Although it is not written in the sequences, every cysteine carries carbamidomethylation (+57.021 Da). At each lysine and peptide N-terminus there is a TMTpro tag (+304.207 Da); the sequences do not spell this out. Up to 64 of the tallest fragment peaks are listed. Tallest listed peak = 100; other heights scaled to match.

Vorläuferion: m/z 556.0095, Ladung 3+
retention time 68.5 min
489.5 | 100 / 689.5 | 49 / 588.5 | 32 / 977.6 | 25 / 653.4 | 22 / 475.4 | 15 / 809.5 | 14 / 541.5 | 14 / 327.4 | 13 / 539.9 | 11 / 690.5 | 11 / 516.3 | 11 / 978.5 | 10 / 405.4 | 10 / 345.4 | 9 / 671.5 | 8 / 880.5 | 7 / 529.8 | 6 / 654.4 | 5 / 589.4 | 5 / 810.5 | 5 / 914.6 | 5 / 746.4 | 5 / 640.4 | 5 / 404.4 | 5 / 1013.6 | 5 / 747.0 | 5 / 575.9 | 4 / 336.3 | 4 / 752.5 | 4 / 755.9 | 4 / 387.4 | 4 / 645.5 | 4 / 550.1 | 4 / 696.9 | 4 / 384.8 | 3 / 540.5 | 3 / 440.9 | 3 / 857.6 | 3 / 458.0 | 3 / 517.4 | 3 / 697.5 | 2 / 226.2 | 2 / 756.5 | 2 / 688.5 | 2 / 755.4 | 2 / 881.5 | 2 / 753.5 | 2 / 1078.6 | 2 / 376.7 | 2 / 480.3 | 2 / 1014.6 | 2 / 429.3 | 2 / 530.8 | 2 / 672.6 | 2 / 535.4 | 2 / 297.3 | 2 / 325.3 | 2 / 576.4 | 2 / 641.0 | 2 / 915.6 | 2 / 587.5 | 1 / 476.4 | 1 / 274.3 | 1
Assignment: VAITPAGVHELVR
Probability correct: 90%
Formula: C69[13C]7H129N19[15N]2O20
Monoisotopic mass: 1664.9898 Da
Precursor error: +10.1 ppm
Bond coverage: 12 of 12
Explained peaks: 387.4 -> y_3; 516.3 -> y_4; 653.4 -> y_5; 327.4 -> y_5 2+; 752.5 -> y_6; 809.5 -> y_7; 405.4 -> y_7 2+; 880.5 -> y_8; 440.9 -> y_8 2+; 977.6 -> y_9; 489.5 -> y_9 2+; 1078.6 -> y_10; 539.9 -> y_10 2+; 404.4 -> b_1; 475.4 -> b_2; 588.5 -> b_3; 689.5 -> b_4; 345.4 -> b_4 2+; 857.6 -> b_6; 914.6 -> b_7; 458.0 -> b_7 2+; 1013.6 -> b_8; 575.9 -> b_9 2+; 640.4 -> b_10 2+; 696.9 -> b_11 2+; 746.4 -> b_12 2+; 671.5 -> b_4-H2O; 476.4 -> b_2 iso1; 517.4 -> y_4 iso1; 589.4 -> b_3 iso1; 654.4 -> y_5 iso1; 672.6 -> b_4-H2O iso1; 690.5 -> b_4 iso1; 753.5 -> y_6 iso1; 810.5 -> y_7 iso1; 881.5 -> y_8 iso1; 915.6 -> b_7 iso1; 978.5 -> y_9 iso1; 1014.6 -> b_8 iso1

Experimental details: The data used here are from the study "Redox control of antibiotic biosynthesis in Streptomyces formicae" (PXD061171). This one is from Streptomyces formicae. Sample conditions: material: whole-cell biomass; medium: SFM agar; time: 5 days growth. Digestion: trypsin. The spectra come from Orbitrap Eclipse, and fragmentation was by CID. Fragments were measured at unit resolution, so match them within 0.5 m/z.